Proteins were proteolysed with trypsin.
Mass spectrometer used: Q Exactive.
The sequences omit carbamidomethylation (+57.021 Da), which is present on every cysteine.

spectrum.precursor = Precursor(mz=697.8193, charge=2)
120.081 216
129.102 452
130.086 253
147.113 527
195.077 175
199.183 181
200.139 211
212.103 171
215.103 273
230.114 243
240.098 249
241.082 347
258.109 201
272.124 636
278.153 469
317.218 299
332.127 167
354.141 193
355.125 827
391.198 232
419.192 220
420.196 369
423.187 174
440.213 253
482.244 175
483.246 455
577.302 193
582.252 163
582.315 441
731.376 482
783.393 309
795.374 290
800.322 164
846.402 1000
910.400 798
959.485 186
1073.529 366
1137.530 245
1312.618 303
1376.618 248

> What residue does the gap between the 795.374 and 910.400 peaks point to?
With a residue mass of 115.027, aspartate (D) matches the gap of 115.026.

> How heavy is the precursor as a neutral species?
Subtract 1.00728 from the m/z and multiply the result by 2: 1393.624 Da.

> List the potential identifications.
QENIDAM[Oxidation]MEAVK, secure, 98%

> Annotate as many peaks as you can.
147.113 = y1; 317.218 = y3; 577.302 = y5; 795.374 = y7; 910.400 = y8; 1137.530 = y10; 258.109 = b2; 129.102 = y1-H2O; 130.086 = y1-NH3; 731.376 = y7-CH4SO; 846.402 = y8-CH4SO; 959.485 = y9-CH4SO; 1073.529 = y10-CH4SO; 240.098 = b2-H2O; 241.082 = b2-NH3; 354.141 = b3-H2O; 355.125 = b3-NH3; 582.252 = b5-H2O; 800.322 = b7-H2O; 230.114 = a2; 332.127 = internal-MEA

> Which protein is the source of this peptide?
Lipoprotein (FUT82_13940, A0A0B7GWM5, Treponema phagedenis), residues 190 to 201.

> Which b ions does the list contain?
b2.

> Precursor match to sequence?
That is an error of +1.6 ppm, since the calculated m/z is 697.8182.

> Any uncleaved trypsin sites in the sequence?
No missed cleavages.